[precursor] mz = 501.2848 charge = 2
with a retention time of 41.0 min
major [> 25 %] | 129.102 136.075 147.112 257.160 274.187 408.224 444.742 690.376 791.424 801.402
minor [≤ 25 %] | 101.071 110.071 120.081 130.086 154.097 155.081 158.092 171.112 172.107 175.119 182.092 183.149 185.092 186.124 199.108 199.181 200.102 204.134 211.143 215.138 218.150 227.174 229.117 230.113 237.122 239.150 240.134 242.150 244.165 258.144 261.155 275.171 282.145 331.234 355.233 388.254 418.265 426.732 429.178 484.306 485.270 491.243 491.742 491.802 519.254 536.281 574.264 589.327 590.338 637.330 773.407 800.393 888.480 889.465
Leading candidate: LPTTGNSLAK
Confidence: 99%
Alternative assignments: n/a
Modifications: none | Monoisotopic mass: 1000.5553 Da | Mass error: -0.3 ppm | Intensity explained: 37% | Backbone bonds with an ion: 8 of 9 | Precursor neutral mass: 1000.555 Da | Residues the ladder does not order: G5-N6
Fragment matches:
  129.102 y1-18
  130.086 y1-17
  147.112 y1
  183.149 a2
  211.143 b2
  218.150 y2
  258.144 y5-17^2+
  331.234 y3
  418.265 y4
  444.742 y9^2+
  589.327 y6
  690.376 y7
  773.407 y8-18
  791.424 y8
  888.480 y9

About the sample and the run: Source organism: Homo sapiens. Experimental condition: material: ejaculated spermatozoa. Protease used: trypsin. Tandem mass spectra were obtained by HCD.